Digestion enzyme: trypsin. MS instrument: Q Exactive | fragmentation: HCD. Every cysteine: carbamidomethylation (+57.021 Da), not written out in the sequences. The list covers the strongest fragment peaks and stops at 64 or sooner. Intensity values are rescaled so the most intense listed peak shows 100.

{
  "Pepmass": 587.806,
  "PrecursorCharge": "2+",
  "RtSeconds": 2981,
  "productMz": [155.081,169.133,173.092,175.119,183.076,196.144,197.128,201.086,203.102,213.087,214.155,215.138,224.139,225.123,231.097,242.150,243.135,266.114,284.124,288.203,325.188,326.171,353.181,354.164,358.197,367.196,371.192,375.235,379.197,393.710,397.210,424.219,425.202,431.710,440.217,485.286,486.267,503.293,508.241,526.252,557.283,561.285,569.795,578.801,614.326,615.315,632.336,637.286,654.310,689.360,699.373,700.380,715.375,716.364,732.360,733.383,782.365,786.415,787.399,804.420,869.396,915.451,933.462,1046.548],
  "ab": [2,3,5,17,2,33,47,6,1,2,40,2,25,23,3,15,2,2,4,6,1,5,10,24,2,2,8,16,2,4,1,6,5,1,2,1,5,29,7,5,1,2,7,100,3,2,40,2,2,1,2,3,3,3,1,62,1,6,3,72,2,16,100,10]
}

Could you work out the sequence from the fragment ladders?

Precursor m/z 587.806, charge 2+, neutral mass 1173.597 Da.

y ladder as read from the C-terminus, with water plus a proton (19.018) as the base:
y1 175.119: +156.101 = R
y2 288.203: +113.084 = L/I
y3 375.235: +87.032 = S
y4 503.293: +128.058 = Q
y5 632.336: +129.043 = E
y6 733.383: +101.047 = T
y7 804.420: +71.037 = A
y8 933.462: +129.042 = E
y9 1046.548: +113.086 = L/I
From the end of the y ladder to the whole peptide (MH+): 128.06 = Q

Here is the b series, read from the N-terminus and starting from a proton (1.007):
b2 242.150: +241.143 = possibly L/I + Q
b3 371.192: +129.042 = E

The matched peptide reads QLEATEQSIR and has a calculated mass of 1173.599 Da. The mass differences alone cannot distinguish L from I.

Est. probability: 99%
Annotated peaks: 578.801 precursor-18^2 | 933.462 y8 | 804.420 y7 | 733.383 y6 | 632.336 y5 | 214.155 a2 | 503.293 y4 | 224.139 b2-18 | 354.164 b3-17 | 225.123 b2-17 | 175.119 y1 | 915.451 y8-18 | 375.235 y3 | 242.150 b2 | 1046.548 y9 | 353.181 b3-18 | 371.192 b3 | 288.203 y2 | 786.415 y7-18 | 201.086 internal EA | 424.219 b4-18 | 425.202 b4-17 | 173.092 internal AT | 526.252 b5-17 | 486.267 y4-17 | 393.710 y7-18^2 | 614.326 y5-18 | 715.375 y6-18 | 787.399 y7-17 | 231.097 internal TE | 367.196 y6^2 | 243.135 internal LE | 155.081 internal AT-18 | 213.087 internal TE-18 | 654.310 b6-18 | 183.076 internal EA-18 | 215.138 internal LE-28 | 615.315 y5-17 | 869.396 b8-18 | 485.286 y4-18 | 782.365 b7-18 | 203.102 internal TE-28